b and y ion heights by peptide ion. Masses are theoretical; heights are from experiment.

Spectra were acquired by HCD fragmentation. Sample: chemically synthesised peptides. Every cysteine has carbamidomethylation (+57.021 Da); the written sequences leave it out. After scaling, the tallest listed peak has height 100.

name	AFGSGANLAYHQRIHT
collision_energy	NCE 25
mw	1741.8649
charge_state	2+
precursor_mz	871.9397
m/z, height, ion
257.124, 63, y2
654.368, 25, y5
687.339, 20, b13^2
743.881, 25, b14^2
762.887, 75, y14^2
791.427, 76, y6
812.411, 100, b15^2
954.490, 72, y7
1025.528, 46, y8
1089.511, 28, b11
1217.570, 21, b12
1252.655, 32, y10
1524.767, 22, y14

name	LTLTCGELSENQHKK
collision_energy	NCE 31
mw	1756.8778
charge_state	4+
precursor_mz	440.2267
m/z, height, ion
147.113, 40, y1
215.139, 48, b2
275.208, 18, y2
327.688, 9, y5^2
328.223, 2, b3
392.209, 14, y6^2
412.267, 12, y3
429.271, 14, b4
435.725, 100, y7^2
492.267, 77, y8^2
537.931, 8, b14^3
540.325, 3, y4
556.788, 10, y9^2
585.299, 42, y10^2
646.323, 4, b6
654.368, 21, y5
665.314, 18, y11^2
715.838, 10, y12^2
742.346, 5, b13^2
775.365, 5, b7
783.411, 16, y6
870.443, 30, y7
983.527, 7, y8
1169.591, 2, y10

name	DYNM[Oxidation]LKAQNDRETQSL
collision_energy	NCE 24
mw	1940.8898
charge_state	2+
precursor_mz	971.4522
m/z, height, ion
347.193, 7, y3
393.140, 14, b3
448.240, 5, y4
540.176, 31, b4
653.260, 18, b5
701.868, 6, y12^2
733.384, 26, y6
747.836, 9, b12^2
775.386, 13, y13^2
781.355, 8, b6
798.360, 9, b13^2
832.407, 30, y14^2
848.411, 9, y7
852.392, 17, b7
862.389, 56, b14^2
905.905, 45, b15^2
913.939, 82, y15^2
962.454, 100, y8
980.451, 11, b8
1090.512, 19, y9
1161.549, 49, y10
1209.521, 13, b10
1289.644, 20, y11
1402.729, 8, y12

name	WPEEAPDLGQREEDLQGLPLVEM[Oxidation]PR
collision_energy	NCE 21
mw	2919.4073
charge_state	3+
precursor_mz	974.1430
m/z, height, ion
272.172, 6, y2
284.139, 11, b2
413.182, 8, b3
419.207, 4, y3
429.231, 19, y7^2
542.225, 9, b4
548.250, 5, y4
613.262, 30, b5
647.318, 4, y5
760.402, 3, y6
769.350, 5, b13^2
825.341, 11, b7
826.863, 20, b14^2
857.455, 100, y7
883.405, 8, b15^2
899.462, 4, y15^2
938.425, 9, b8
947.434, 23, b16^2
963.491, 4, y16^2
992.002, 6, y17^2
1027.560, 16, y9
1032.487, 51, b18^2
1048.544, 22, y18^2
1154.584, 44, y20^2
1190.102, 13, y21^2
1254.624, 9, y22^2
1268.703, 8, y11
1319.145, 13, y23^2
1367.671, 7, y24^2

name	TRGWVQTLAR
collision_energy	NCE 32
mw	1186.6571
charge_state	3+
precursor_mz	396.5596
m/z, height, ion
158.092, 24, b3^2
175.119, 42, y1
180.124, 2, y3^2
246.156, 33, y2
251.132, 11, b4^2
258.156, 9, b2
300.666, 2, b5^2
315.178, 14, b3
359.240, 33, y3
460.288, 91, y4
501.257, 100, b4
588.346, 30, y5
600.325, 36, b5
687.415, 1, y6
728.384, 7, b6
829.432, 1, b7

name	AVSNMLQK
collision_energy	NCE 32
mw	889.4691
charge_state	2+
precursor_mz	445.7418
m/z, height, ion
147.113, 9, y1
171.113, 32, b2
258.145, 23, b3
275.171, 21, y2
360.689, 1, y6^2
372.188, 1, b4
388.255, 17, y3
503.228, 1, b5
519.296, 13, y4
616.312, 2, b6
633.339, 9, y5
720.371, 100, y6
819.439, 4, y7

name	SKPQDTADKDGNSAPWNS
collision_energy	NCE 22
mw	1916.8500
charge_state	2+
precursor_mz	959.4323
m/z, height, ion
216.134, 15, b2
406.172, 3, y3
441.246, 3, b4
503.225, 100, y4
556.273, 9, b5
574.262, 7, y5
708.323, 4, b14^2
728.357, 3, b7
756.850, 6, b15^2
832.358, 5, y8
843.384, 21, b8
849.890, 22, b16^2
851.869, 87, y16^2
906.911, 27, b17^2
947.385, 3, y9
971.479, 4, b9
1075.480, 10, y10
1086.506, 6, b10
1190.507, 4, y11
1257.571, 4, b12
1344.603, 5, b13
1362.592, 8, y13
1415.640, 73, b14
1477.619, 6, y14
1702.730, 12, y16

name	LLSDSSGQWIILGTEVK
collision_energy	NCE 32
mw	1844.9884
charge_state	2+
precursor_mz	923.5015
m/z, height, ion
147.113, 11, y1
227.175, 54, b2
246.181, 23, y2
314.207, 12, b3
375.224, 9, y3
429.234, 8, b4
476.271, 16, y4
516.266, 5, b5
533.293, 89, y5
603.298, 2, b6
646.377, 100, y6
660.320, 2, b7
759.461, 94, y7
788.378, 9, b8
872.545, 56, y8
974.458, 20, b9
1058.625, 66, y9
1087.542, 14, b10
1186.683, 12, y10
1200.626, 4, b11
1243.704, 42, y11
1313.710, 3, b12
1330.737, 30, y12
1417.769, 23, y13
1532.796, 13, y14
1619.828, 44, y15
1732.912, 2, y16

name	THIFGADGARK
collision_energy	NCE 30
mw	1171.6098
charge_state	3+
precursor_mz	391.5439
m/z, height, ion
147.113, 47, y1
216.140, 49, y4^2
239.114, 100, b2
273.653, 17, y5^2
337.683, 8, y7^2
352.198, 32, b3
374.251, 6, y3
411.217, 22, y8^2
431.272, 77, y4
546.299, 56, y5
556.288, 35, b5
627.325, 9, b6
674.358, 47, y7
821.426, 23, y8

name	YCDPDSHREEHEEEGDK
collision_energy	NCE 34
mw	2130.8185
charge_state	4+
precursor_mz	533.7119
m/z, height, ion
147.113, 18, y1
262.140, 2, y2
319.161, 13, y3
324.101, 11, b2
422.178, 5, y7^2
439.128, 9, b3
448.204, 8, y4
486.699, 4, y8^2
494.547, 15, y12^3
532.889, 4, y13^3
565.240, 100, y14^3
577.246, 9, y5
603.582, 33, y15^3
645.246, 5, b10^2
656.926, 23, y16^3
697.800, 6, y11^2
741.316, 29, y12^2
798.830, 21, y13^2
843.348, 7, y7
847.356, 55, y14^2
904.870, 4, y15^2

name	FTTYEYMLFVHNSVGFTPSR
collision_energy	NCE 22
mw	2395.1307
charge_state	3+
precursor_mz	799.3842
m/z, height, ion
249.123, 23, b2
359.204, 5, y3
551.275, 7, y10^2
642.277, 6, b5
664.341, 27, y6
674.344, 22, y12^2
730.886, 23, y13^2
796.406, 20, y14^2
877.938, 43, y15^2
942.459, 55, y16^2
1023.991, 38, y17^2
1074.515, 100, y18^2
1125.038, 7, y19^2

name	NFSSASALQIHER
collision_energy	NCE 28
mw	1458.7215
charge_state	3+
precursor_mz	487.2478
m/z, height, ion
175.119, 9, y1
221.114, 2, y3^2
262.119, 32, b2
277.656, 2, y4^2
304.162, 14, y2
341.685, 3, y5^2
349.151, 5, b3
398.227, 11, y6^2
433.746, 13, y7^2
441.220, 38, y3
477.262, 43, y8^2
512.780, 32, y9^2
554.305, 35, y4
556.296, 44, y10^2
599.812, 100, y11^2
673.347, 6, y12^2
682.363, 41, y5
795.447, 28, y6
866.484, 15, y7
953.516, 19, y8
1024.553, 7, y9
1111.585, 1, y10

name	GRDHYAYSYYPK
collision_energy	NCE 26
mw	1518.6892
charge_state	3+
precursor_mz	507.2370
m/z, height, ion
147.113, 9, y1
233.611, 17, b4^2
244.166, 56, y2
315.143, 63, b5^2
329.157, 6, b3
350.662, 100, b6^2
407.229, 11, y3
410.697, 3, y6^2
432.193, 25, b7^2
466.216, 93, b4
475.709, 28, b8^2
527.748, 5, y8^2
557.241, 16, b9^2
570.292, 10, y4
629.279, 8, b5
638.773, 20, b10^2
657.324, 39, y5
700.316, 18, b6
820.388, 70, y6
891.425, 43, y7
950.411, 3, b8
1054.488, 9, y8
1113.475, 13, b9